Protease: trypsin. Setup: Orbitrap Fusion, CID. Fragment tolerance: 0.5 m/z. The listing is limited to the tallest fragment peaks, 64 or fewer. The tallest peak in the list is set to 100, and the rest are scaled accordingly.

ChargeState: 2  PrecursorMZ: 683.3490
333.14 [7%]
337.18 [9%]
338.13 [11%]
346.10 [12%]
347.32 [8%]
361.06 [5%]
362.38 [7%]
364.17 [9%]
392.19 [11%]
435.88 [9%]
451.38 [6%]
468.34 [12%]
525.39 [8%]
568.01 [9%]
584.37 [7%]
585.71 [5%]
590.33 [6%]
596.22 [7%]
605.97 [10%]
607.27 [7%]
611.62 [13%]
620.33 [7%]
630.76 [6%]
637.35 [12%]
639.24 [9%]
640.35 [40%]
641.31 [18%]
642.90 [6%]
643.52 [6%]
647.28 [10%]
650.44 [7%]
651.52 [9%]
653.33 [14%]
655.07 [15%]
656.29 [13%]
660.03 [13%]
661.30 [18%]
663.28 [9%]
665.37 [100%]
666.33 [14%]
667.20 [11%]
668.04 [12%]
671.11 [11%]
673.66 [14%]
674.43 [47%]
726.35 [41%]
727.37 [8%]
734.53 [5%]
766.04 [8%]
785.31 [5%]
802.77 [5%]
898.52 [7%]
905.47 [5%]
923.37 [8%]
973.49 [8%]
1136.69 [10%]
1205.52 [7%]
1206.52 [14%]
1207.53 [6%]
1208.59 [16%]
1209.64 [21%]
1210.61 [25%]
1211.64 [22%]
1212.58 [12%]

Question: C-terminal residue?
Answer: R, arginine.

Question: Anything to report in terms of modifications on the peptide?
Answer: Yes - a TMTpro tag on the N-terminus.

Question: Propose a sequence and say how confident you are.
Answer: [TMTpro]-YGDQHSAAGR [highly likely]

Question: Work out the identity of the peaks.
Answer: 468.34 (b1) | 525.39 (b2) | 568.01 (b8++) | 640.35 (b3) | 641.31 (b3 M+1) | 674.43 (precursor-H2O++) | 726.35 (y7) | 727.37 (y7 M+1) | 898.52 (y9) | 905.47 (b5)

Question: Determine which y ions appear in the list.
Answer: y7 and y9.

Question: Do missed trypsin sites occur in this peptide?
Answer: None.

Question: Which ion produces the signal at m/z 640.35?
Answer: m/z 640.35 is labelled b3, which refers to the first 3 residues (YGD), charge 1+.